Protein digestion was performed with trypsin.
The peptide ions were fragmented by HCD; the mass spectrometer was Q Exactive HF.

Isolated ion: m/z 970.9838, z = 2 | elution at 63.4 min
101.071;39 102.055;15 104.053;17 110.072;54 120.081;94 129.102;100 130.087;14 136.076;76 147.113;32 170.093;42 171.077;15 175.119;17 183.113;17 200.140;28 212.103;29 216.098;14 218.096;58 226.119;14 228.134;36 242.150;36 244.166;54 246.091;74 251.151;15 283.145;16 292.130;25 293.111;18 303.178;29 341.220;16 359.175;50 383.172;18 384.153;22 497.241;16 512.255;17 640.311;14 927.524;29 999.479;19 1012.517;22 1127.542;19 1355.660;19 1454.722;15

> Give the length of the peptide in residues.
Number of residues: 17.

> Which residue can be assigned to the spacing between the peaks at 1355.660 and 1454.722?
gap=99.062; residue=valine (V); residue mass=99.068

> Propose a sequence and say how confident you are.
NMIQVDLN[Deamidated]GTTLQYAMK, probability 0.99

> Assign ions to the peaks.
147.113	y1
512.255	y4
640.311	y5
1012.517	y9
1127.542	y10
1355.660	y12
1454.722	y13
246.091	b2
359.175	b3
129.102	y1-H2O
130.087	y1-NH3
218.096	a2
341.220	int(IQV)
101.071	immonium Q
104.053	immonium M
136.076	immonium Y

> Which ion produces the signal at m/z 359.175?
That's b3 at m/z 359.175, in other words the first 3 residues (NMI), charge 1+.

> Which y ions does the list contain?
y1, y4, y5, y9, y10, y12 and y13.

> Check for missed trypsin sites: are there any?
Missed sites: 0.

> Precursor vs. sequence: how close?
We calculate m/z 970.9764, so the error is +7.6 ppm.